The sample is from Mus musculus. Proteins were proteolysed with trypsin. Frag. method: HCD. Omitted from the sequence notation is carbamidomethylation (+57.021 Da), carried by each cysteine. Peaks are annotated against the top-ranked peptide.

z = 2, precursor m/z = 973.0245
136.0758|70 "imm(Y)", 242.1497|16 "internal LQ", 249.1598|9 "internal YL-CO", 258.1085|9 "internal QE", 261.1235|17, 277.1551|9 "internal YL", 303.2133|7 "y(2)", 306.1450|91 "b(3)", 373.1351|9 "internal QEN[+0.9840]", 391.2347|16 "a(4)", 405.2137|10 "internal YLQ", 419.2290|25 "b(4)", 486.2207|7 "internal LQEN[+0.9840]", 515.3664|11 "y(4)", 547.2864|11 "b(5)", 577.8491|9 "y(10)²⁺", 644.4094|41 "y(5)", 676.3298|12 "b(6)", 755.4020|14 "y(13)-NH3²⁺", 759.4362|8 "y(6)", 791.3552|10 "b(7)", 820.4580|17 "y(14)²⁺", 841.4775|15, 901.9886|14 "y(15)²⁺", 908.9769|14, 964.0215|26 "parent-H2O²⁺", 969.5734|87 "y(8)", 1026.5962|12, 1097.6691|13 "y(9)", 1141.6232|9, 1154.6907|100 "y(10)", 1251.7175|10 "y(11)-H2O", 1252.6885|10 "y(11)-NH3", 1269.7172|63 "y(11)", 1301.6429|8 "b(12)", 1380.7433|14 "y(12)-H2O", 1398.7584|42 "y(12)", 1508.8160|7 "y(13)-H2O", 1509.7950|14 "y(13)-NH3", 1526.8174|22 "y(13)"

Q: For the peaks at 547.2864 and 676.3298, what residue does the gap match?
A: The residue mass of glutamate (E) is 129.0426, which matches the gap of 129.0434.

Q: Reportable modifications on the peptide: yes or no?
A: Yes. To be listed: deamidation on N7.

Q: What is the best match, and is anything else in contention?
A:
  AAYLQEN[+0.9840]GKPLDEVLRK | 0.99

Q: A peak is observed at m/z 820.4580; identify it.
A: The peak at m/z 820.4580 belongs to y(14)²⁺, i.e. the last 14 residues (LQENGKPLDEVLRK), charge 2+.